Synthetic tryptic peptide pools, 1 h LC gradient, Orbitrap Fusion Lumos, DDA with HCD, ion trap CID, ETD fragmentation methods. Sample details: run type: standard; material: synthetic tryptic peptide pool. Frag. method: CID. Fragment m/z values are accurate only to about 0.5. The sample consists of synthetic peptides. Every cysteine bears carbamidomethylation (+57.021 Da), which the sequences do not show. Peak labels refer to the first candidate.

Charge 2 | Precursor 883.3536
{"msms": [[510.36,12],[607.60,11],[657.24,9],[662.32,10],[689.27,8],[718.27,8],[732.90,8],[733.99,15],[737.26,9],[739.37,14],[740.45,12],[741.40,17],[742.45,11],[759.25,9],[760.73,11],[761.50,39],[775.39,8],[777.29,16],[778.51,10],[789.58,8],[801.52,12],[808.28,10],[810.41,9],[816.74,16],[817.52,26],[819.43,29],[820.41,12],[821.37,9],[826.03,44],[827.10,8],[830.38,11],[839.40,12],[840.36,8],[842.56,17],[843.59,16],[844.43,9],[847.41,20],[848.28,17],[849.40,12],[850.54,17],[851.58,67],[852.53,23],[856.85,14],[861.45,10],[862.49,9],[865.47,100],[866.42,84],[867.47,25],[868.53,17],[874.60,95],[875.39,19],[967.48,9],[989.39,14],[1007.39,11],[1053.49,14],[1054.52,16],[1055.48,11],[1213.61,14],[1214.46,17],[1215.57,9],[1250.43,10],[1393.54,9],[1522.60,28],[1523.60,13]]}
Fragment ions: 662.32 y5; 777.29 y6 +D; 1007.39 y8 +DD; 1250.43 y11 +SGV; 733.99 y13++ +TD; 989.39 b10; 789.58 y14-H2O++; 741.40 b8-H2O; 759.25 b8 or y6-H2O; 874.60 precursor-H2O++
Candidate peptides: {"GIETDSGVDDDM[+15.9949]ACHK": "85%", "none of these": "15%"}
PTMs: oxidation on M12; Formula: C68H108N20O31S2; Precursor mass error: -0.2 ppm; Bonds covered: 5 of 15; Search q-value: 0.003; Termini: one end was not made by the enzyme; Order not shown by the fragments: G1-E3, T4-D5, S6-V8, M12-K16